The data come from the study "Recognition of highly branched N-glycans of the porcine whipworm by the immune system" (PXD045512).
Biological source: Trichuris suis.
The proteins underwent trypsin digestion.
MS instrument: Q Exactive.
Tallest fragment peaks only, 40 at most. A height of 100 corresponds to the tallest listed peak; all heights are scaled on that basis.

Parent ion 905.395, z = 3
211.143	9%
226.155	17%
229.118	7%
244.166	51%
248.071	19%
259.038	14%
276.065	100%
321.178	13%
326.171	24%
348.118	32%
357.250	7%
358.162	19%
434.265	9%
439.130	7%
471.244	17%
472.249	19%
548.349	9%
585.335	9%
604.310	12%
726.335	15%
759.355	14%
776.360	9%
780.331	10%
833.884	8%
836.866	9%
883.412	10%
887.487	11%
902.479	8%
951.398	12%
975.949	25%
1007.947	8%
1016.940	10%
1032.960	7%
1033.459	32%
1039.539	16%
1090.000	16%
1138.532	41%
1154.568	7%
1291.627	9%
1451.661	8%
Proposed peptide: DC(+57.02)YPLDGQ(+0.98)VDVC(+57.02)HDHGQIC(+57.02)SLPK
Match confidence: doubtful
Not ruled out: none
Peak assignments:
  244.166 y2
  357.250 y3
  604.310 y5
  902.479 y8
  1039.539 y9
  1154.568 y10
  1291.627 y11
  1451.661 y12
  726.335 y12(2+)
  975.949 y17(2+)
  1033.459 y18(2+)
  1090.000 y19(2+)
  1138.532 y20(2+)
  759.355 y20(3+)
  276.065 b2
  439.130 b3
  226.155 y2-H2O
  248.071 a2
  211.143 int. PL
  229.118 int. LD
  326.171 int. PLD